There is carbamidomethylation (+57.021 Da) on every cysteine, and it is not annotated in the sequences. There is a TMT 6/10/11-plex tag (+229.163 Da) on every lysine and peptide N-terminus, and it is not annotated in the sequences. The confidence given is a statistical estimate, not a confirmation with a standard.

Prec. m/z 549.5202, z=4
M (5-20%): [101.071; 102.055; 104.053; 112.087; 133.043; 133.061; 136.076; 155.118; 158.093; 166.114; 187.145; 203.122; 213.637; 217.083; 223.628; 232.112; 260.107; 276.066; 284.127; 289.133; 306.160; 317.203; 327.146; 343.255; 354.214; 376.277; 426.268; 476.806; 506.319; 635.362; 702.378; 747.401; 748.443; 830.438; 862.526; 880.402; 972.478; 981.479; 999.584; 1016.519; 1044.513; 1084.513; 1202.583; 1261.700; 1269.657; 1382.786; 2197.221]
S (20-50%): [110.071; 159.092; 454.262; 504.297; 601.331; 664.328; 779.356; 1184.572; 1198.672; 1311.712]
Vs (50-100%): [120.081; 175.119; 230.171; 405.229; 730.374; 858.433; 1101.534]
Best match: SHFEQWGTLTDCVVMR (0.99)
Elemental formula: C93[13C]4H148N25[15N]O28S2 | Calculated mass: 2194.0502 Da | Intensity explained: 76% | Cleavages seen: 15 of 15 | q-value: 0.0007 | Measured neutral mass: 2194.052 Da | Order not shown by the fragments: none
Peak assignments: imm. Q (101.071); imm. E (102.055); imm. M (104.053); imm. H (110.071); imm. R-NH3 (112.087); imm. F (120.081); imm. C(cam) (133.043); y1-NH3 (158.093); imm. W (159.092); y1 (175.119); int TD (217.083); cleaved tag (230.171); int CV-CO (232.112); int CV (260.107); int DC (276.066); y2-NH3 (289.133); y2 (306.160); b1 (317.203); y3 (405.229); a2 (426.268); b2 (454.262); y4 (504.297); b3 (601.331); y5 (664.328); a4 (702.378); b4 (730.374); y6 (779.356); a5 (830.438); b5 (858.433); y7 (880.402); a6 (1016.519); b6 (1044.513); b7-NH3 (1084.513); b7 (1101.534); b8-H2O (1184.572); b8 (1202.583)

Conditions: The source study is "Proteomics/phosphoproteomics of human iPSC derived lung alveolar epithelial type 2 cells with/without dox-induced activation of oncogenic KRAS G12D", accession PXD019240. Sample organism: Homo sapiens. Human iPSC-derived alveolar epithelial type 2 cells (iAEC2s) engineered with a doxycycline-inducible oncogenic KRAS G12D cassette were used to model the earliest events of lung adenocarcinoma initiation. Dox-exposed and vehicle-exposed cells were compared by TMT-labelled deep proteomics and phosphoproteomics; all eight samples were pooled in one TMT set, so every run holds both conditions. Enzyme: trypsin. Spectra from Q Exactive HF-X. Processing: isotope clusters collapsed and converted to charge 1; other peaks left as measured.